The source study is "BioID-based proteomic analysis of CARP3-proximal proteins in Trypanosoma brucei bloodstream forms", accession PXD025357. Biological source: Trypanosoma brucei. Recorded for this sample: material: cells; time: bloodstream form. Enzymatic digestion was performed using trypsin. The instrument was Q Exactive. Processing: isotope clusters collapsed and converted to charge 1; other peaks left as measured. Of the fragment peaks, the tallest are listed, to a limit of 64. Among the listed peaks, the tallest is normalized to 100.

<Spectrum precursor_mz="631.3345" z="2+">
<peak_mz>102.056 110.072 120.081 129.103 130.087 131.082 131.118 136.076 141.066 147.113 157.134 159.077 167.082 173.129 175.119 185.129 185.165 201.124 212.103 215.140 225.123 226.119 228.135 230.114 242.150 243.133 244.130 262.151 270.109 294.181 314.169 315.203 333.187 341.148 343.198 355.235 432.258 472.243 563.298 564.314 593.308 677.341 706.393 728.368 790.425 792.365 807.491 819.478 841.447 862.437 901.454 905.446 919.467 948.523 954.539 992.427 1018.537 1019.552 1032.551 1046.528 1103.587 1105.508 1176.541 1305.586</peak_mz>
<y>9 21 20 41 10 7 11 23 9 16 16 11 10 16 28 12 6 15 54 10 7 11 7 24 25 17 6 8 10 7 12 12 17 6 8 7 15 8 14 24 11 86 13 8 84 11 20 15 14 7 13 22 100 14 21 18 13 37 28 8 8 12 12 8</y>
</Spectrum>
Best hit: ASALEINMVASR [secure]
Theoretical neutral mass: 1260.6496 Da | Share of listed intensity explained: 53% | Backbone bonds with an ion: 10 of 11 | Protein match: T-complex protein 1, zeta subunit, putative (Tb11.02.0750, Q386I7) | Neutral mass: 1260.654 Da | Stretches of unproven order: A1-S2
Fragment annotation:
175.12: y1
262.15: y2
333.19: y3
432.26: y4
563.30: y5
677.34: y6
790.43: y7
919.47: y8
1032.55: y9
1103.59: y10
159.08: b2
230.11: b3
343.20: b4
472.24: b5
901.45: y8-H2O
141.07: b2-H2O
212.10: b3-H2O
131.08: a2
315.20: a4
157.13: internal AL-CO
185.13: internal AL
215.14: internal LE-CO
225.12: internal LE-H2O
228.14: internal IN
243.13: internal LE
314.17: internal ALE
102.06: immonium E